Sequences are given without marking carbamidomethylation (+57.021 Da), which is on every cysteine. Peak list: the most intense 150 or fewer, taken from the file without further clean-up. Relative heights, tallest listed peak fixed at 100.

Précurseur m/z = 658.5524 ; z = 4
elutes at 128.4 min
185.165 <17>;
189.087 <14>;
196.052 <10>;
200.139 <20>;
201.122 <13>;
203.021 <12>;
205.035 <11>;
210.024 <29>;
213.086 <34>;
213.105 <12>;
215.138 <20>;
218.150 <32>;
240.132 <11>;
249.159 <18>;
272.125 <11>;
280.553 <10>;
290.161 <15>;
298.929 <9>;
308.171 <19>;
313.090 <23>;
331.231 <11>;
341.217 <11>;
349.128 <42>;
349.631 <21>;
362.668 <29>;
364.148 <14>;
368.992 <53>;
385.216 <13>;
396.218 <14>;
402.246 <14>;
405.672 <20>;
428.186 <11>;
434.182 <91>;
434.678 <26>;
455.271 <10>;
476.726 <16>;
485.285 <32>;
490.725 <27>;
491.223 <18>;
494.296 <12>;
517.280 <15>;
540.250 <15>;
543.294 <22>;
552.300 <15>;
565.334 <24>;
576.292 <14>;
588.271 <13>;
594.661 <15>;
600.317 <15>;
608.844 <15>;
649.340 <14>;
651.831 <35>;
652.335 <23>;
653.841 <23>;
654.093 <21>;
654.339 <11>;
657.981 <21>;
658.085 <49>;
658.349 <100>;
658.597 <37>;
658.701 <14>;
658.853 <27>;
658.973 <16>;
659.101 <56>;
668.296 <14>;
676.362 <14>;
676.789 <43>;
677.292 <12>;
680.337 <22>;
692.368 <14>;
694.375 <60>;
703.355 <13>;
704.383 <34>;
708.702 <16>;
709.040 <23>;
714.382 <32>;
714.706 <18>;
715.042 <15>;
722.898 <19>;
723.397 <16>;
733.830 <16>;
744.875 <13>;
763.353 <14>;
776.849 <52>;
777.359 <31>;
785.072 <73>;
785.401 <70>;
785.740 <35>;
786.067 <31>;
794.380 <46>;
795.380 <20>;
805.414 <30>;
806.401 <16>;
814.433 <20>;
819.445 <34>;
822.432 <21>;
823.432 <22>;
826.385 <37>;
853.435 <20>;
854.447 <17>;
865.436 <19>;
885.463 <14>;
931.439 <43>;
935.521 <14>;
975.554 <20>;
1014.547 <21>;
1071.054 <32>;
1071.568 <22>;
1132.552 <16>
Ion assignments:
402.25 y(3)
680.34 y(5)
794.38 y(6)
931.44 y(7)
676.79 y(10)++
776.85 y(12)++
826.39 y(13)++
308.17 b(3)
434.18 b(7)++
490.73 b(8)++
385.22 y(3)-NH3
588.27 y(9)-NH3++
290.16 b(3)-H2O
491.22 b(8)++ iso1
677.29 y(10)++ iso1
795.38 y(6) iso1
Best match: GIHFCHDLVSLCNFHNYDNLR
How sure: 99%
Theoretical neutral mass: 2630.1907 Da | Error: -3.9 ppm | Cleavages seen: 9 of 20 | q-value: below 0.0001 | Neutral mass: 2630.180 Da | Residues whose order the peaks leave open: G1-H3, F4-D7, S10-L11, C12-F14, Y17-D18, N19-R21

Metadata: The study's record names Homo sapiens and Mus musculus. Digestion of the proteins employed trypsin. Acquisition was done on Q Exactive.